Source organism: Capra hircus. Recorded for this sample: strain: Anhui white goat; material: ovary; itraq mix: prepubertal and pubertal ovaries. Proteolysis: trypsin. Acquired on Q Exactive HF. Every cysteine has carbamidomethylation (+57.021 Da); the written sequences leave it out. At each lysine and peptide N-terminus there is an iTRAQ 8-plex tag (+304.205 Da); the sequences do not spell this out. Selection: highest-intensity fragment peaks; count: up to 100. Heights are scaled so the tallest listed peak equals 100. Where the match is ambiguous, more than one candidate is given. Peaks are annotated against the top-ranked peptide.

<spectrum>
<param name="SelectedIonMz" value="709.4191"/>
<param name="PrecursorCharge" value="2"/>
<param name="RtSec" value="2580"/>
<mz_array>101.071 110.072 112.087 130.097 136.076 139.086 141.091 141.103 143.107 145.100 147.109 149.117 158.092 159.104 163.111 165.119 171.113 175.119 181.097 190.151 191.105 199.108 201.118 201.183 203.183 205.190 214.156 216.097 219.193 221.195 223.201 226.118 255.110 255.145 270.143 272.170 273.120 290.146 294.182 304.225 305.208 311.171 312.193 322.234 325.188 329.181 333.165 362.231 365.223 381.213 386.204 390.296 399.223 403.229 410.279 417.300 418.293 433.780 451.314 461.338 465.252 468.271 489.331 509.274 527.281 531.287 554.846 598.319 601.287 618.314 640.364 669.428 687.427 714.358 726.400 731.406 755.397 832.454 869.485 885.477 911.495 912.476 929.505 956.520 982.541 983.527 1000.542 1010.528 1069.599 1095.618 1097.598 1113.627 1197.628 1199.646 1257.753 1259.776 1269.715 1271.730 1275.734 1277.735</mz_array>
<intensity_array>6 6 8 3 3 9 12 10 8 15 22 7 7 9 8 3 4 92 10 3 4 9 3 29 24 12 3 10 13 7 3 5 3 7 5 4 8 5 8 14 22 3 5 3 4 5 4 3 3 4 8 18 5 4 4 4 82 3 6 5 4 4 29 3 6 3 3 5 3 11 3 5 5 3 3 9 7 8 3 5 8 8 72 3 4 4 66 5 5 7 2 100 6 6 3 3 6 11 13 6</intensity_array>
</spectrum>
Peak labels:
m/z 101.071: immonium Q
m/z 112.087: immonium R-NH3
m/z 158.092: y1-NH3
m/z 171.113: internal-PT-CO
m/z 175.119: y1
m/z 181.097: internal-PT-H2O
m/z 199.108: internal-PT
m/z 216.097: internal-SQ
m/z 270.143: internal-APT
m/z 273.120: y2-NH3
m/z 290.146: y2
m/z 294.182: internal-PTL-H2O
m/z 311.171: internal-LSQ-H2O
m/z 312.193: internal-PTL
m/z 329.181: internal-LSQ
m/z 386.204: y3-NH3
m/z 390.296: a1
m/z 399.223: internal-PTLS
m/z 403.229: y3
m/z 418.293: b1
m/z 461.338: a2
m/z 465.252: y8²⁺
m/z 489.331: b2
m/z 527.281: internal-PTLSQ
m/z 531.287: y4
m/z 601.287: y5-NH3
m/z 618.314: y5
m/z 640.364: internal-PTLSQL
m/z 669.428: b4-H2O
m/z 687.427: b4
m/z 731.406: y6
m/z 832.454: y7
m/z 911.495: y8-H2O
m/z 912.476: y8-NH3
m/z 929.505: y8
m/z 982.541: y9-H2O
m/z 983.527: y9-NH3
m/z 1000.542: y9
What it could be:
* LAPTLSQLDR (high)
PTMs: only the fixed ones | Theoretical neutral mass: 1416.8243 Da | Precursor error: -0.5 ppm | Bonds covered: 9 of 9 | Precursor neutral mass: 1416.824 Da